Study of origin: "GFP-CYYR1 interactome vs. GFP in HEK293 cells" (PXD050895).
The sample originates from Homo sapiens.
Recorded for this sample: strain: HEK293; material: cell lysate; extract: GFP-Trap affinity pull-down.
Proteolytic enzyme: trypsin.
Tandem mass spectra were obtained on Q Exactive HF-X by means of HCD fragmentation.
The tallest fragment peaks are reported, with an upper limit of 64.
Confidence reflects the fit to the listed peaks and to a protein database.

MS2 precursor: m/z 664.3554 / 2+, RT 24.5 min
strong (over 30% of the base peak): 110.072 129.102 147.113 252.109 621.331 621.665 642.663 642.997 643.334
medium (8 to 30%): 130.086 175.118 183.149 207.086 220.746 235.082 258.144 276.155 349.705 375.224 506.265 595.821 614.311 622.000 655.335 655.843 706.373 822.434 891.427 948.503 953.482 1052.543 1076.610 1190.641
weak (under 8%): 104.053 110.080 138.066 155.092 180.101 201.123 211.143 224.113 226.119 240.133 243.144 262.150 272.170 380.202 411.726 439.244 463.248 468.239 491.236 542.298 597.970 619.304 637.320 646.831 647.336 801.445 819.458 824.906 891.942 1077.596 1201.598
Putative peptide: HNKEITVMVEK - 99%
Mods: none | Chemical formula: C57H98N16O18S | Monoisotopic mass: 1326.6966 Da | Cleavages seen: 9 of 10 | Protein match: Golgin subfamily A member 4 (GOLGA4, Q13439) | Position in protein: 601-611
Matched peaks:
147.11 → y1
276.16 → y2
375.22 → y3
506.27 → y4
706.37 → y6
819.46 → y7
948.50 → y8
1076.61 → y9
1190.64 → y10
595.82 → y10²⁺
252.11 → b2
380.20 → b3
822.43 → b7
411.73 → b7²⁺
953.48 → b8
1052.54 → b9
129.10 → y1-H2O
130.09 → y1-NH3
258.14 → y2-H2O
801.45 → y7-H2O
235.08 → b2-NH3
491.24 → b4-H2O
468.24 → b8-H2O²⁺
224.11 → a2
655.84 → precursor-NH3²⁺
201.12 → TV internal
243.14 → NK internal
104.05 → M immonium
110.07 → H immonium